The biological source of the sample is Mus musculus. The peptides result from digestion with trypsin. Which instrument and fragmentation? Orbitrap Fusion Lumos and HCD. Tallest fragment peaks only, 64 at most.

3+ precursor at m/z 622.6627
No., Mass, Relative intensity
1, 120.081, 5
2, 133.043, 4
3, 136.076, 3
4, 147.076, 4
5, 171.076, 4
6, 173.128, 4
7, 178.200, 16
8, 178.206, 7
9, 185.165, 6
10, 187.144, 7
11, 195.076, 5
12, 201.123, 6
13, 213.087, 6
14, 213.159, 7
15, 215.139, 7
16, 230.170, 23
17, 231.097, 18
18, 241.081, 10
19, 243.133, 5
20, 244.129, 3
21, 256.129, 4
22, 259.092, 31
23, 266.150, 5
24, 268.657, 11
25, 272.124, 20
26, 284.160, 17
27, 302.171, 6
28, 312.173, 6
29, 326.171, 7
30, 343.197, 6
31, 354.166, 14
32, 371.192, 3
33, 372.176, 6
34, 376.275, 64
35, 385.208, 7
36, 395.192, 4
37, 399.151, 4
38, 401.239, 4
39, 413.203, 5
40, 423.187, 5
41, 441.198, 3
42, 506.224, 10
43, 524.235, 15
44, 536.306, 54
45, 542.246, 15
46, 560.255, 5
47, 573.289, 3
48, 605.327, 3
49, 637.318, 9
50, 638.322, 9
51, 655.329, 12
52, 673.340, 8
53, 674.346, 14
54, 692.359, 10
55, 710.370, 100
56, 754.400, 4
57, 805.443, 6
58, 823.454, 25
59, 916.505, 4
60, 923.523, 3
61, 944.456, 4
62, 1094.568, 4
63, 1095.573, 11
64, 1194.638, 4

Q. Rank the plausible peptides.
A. EEISTLVGDVLSSC[+57.0215]K[+229.1629], probability 99%

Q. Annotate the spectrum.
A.
133.043 imm. C(cam)
173.128 int. IS-CO
185.165 int. LV-CO
187.144 int. TL-CO
201.123 int. IS
213.159 int. LV
215.139 int. TL
230.170 cleaved tag
231.097 a2
241.081 b2-H2O
243.133 int. EI
259.092 b2
268.657 y2++
272.124 int. VGD
284.160 int. IST-H2O
302.171 int. IST
312.173 y3++
354.166 b3-H2O
371.192 int. VGDV
372.176 b3
376.275 y1
385.208 int. LVGD
401.239 int. STLV
441.198 b4-H2O
536.306 y2
542.246 b5-H2O
560.255 b5
605.327 y3-H2O
655.329 b6-H2O
673.340 b6
692.359 y4-H2O
710.370 y4
754.400 b7-H2O
805.443 y5-H2O
823.454 y5
944.456 b9
1094.568 y8

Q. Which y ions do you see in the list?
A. y1, y2, y3, y4, y5 and y8.

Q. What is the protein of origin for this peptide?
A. tRNA (guanine(6)-N(2))-methyltransferase THUMP3 (Thumpd3, P97770), residues 197 to 211.